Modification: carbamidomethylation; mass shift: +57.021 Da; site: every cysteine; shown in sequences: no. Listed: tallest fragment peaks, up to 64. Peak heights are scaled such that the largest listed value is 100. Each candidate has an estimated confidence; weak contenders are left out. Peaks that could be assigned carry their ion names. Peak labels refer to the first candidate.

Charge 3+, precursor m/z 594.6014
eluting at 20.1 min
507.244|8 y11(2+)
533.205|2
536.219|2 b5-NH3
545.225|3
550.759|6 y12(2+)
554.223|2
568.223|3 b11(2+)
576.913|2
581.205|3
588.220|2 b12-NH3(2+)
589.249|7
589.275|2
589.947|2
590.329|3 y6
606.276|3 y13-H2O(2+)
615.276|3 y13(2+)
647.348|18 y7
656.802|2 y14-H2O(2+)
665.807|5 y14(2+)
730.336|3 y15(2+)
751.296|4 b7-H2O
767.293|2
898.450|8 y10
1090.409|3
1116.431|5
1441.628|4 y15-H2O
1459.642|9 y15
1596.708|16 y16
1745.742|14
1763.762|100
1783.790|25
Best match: QGHETESN[Deamidated]GGHGGTGLSR
ID confidence: very strong
Mods: deamidation on N8; Explained intensity: 37%; Bonds covered: 9 of 17; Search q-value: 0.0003; Measured neutral mass: 1780.782 Da

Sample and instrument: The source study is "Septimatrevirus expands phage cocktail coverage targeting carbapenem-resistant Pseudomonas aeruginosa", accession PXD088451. Digested with trypsin. What were the spectra measured on? timsTOF HT.